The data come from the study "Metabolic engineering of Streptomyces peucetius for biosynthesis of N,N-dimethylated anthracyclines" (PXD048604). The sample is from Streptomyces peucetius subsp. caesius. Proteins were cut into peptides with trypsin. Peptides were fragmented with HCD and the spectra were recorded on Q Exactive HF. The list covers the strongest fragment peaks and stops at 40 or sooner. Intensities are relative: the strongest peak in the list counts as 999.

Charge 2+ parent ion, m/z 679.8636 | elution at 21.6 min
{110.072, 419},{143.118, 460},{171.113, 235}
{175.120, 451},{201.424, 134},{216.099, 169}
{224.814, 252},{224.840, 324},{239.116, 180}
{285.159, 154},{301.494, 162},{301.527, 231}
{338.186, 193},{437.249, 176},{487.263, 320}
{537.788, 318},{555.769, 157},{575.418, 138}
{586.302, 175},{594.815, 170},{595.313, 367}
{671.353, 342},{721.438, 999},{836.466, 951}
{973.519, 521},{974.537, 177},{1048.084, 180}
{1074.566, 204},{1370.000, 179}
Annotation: imm H = 110.072; a2 = 143.118; b2 = 171.113; y1 = 175.120; internal-NT = 216.099; internal-TH = 239.116; b3 = 285.159; y2 = 338.186; y3 = 437.249; y8^2+ = 487.263; y9^2+ = 537.788; y10-NH3^2+ = 586.302; y10^2+ = 594.815; prec-NH3^2+ = 671.353; y6 = 721.438; y7 = 836.466; y8 = 973.519; y9 = 1074.566
Possible identities:
* GLNTHDGKVVYR | 0.99
Elemental formula: C59H95N19O18
Calculated mass: 1357.7102 Da
Bond coverage: 8 of 11
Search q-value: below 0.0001
Observed mass: 1357.713 Da
Residues whose order the peaks leave open: G1-L2, G7-V9